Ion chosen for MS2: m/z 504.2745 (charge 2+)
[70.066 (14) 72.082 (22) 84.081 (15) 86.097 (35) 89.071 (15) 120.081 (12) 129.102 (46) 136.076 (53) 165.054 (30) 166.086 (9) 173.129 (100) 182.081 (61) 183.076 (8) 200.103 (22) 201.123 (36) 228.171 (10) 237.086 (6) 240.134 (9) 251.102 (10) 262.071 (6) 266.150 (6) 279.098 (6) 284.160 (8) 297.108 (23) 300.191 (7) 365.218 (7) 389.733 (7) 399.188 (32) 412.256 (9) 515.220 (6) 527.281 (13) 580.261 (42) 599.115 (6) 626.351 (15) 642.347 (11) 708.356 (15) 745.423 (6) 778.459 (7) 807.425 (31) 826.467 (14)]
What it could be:
#1 SLVKPSVDY, 99%
Modified residues: none
Matched intensity: 68%
Bond coverage: 5 of 8
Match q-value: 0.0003
From protein: Glutathione S-transferase LANCL1 (LANCL1, O43813)
Protein positions: 242-250
Observed mass: 1006.534 Da
Fragment annotation:
[70.066 (14) [immonium P] 72.082 (22) [immonium V] 84.081 (15) [immonium K-NH3] 86.097 (35) [immonium L/I] 89.071 (15) [?] 120.081 (12) [?] 129.102 (46) [?] 136.076 (53) [immonium Y] 165.054 (30) [?] 166.086 (9) [?] 173.129 (100) [a2] 182.081 (61) [y1] 183.076 (8) [?] 200.103 (22) [?] 201.123 (36) [b2] 228.171 (10) [internal VK] 237.086 (6) [?] 240.134 (9) [?] 251.102 (10) [?] 262.071 (6) [?] 266.150 (6) [internal PSV-H2O] 279.098 (6) [y2-H2O] 284.160 (8) [internal PSV] 297.108 (23) [y2] 300.191 (7) [b3] 365.218 (7) [?] 389.733 (7) [?] 399.188 (32) [internal PSVD] 412.256 (9) [internal VKPS] 515.220 (6) [?] 527.281 (13) [?] 580.261 (42) [y5] 599.115 (6) [?] 626.351 (15) [?] 642.347 (11) [?] 708.356 (15) [y6] 745.423 (6) [?] 778.459 (7) [?] 807.425 (31) [y7] 826.467 (14) [b8]]

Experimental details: The analysed material came from Homo sapiens. Experimental condition: extract: MHC class I immunoprecipitated peptides. Sample preparation did not include digestion with a protease. The measurements were made on orbitrap.